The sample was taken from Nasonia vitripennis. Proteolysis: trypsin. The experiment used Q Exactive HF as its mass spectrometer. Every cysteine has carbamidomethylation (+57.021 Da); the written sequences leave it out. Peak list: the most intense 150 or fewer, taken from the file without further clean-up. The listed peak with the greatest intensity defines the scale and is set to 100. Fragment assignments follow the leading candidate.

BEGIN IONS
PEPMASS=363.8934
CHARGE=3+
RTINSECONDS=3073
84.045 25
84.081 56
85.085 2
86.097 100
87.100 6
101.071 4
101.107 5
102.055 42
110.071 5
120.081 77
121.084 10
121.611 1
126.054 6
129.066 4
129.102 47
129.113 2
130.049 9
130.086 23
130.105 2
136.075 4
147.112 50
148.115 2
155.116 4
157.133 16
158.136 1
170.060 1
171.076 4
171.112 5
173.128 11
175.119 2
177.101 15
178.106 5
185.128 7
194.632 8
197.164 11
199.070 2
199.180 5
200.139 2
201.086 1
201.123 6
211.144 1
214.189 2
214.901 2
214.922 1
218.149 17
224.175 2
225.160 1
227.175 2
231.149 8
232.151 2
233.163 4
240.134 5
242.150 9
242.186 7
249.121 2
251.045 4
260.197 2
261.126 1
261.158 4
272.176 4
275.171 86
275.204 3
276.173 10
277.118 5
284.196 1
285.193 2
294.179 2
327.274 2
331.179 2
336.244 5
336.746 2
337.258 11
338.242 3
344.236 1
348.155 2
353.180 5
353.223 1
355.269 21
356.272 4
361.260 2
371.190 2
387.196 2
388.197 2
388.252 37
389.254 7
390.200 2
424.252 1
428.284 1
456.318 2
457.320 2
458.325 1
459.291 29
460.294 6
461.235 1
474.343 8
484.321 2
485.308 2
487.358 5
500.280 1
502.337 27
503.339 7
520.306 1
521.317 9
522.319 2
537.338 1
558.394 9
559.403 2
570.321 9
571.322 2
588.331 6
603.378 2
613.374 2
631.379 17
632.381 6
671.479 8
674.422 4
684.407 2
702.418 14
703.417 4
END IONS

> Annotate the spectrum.
| m/z | ion |
|---|---|
| 147.112 | y1 |
| 218.149 | y2 |
| 275.171 | y3 |
| 388.252 | y4 |
| 194.632 | y4^2 |
| 459.291 | y5 |
| 588.331 | y6 |
| 242.186 | b2 |
| 355.269 | b3 |
| 502.337 | b4 |
| 631.379 | b5 |
| 702.418 | b6 |
| 129.102 | y1-H2O |
| 130.086 | y1-NH3 |
| 200.139 | y2-H2O |
| 201.123 | y2-NH3 |
| 570.321 | y6-H2O |
| 224.175 | b2-H2O |
| 225.160 | b2-NH3 |
| 337.258 | b3-H2O |
| 338.242 | b3-NH3 |
| 485.308 | b4-NH3 |
| 613.374 | b5-H2O |
| 684.407 | b6-H2O |
| 101.107 | a1 |
| 214.189 | a2 |
| 327.274 | a3 |
| 474.343 | a4 |
| 674.422 | a6 |
| 101.071 | int GA-CO |
| 129.066 | int GA |
| 157.133 | int AI-CO |
| 171.112 | int IG |
| 185.128 | int AI |
| 199.180 | int LL-CO |
| 201.086 | int EA |
| 227.175 | int LL |
| 233.163 | int LF-CO |
| 242.150 | int AIG |
| 249.121 | int FE-CO |
| 261.158 | int LF |
| 277.118 | int FE |
| 348.155 | int FEA |
| 371.190 | int EAIG |
| 390.200 | int LFE |
| 461.235 | int LFEA |
| 84.045 | immonium E-H2O |
| 84.081 | immonium K-NH3 |
| 86.097 | immonium L/I |
| 102.055 | immonium E |
| 120.081 | immonium F |
| 85.085 | immonium K-NH3 13C |
| 87.100 | immonium L/I 13C |
| 121.084 | immonium F 13C |
| 148.115 | y1 13C |
| 158.136 | int AI-CO 13C |
| 276.173 | y3 13C |
| 356.272 | b3 13C |
| 389.254 | y4 13C |
| 460.294 | y5 13C |
| 503.339 | b4 13C |
| 571.322 | y6-H2O 13C |
| 632.381 | b5 13C |
| 703.417 | b6 13C |

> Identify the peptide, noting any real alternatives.
KLLFEAIGAK, probability 0.99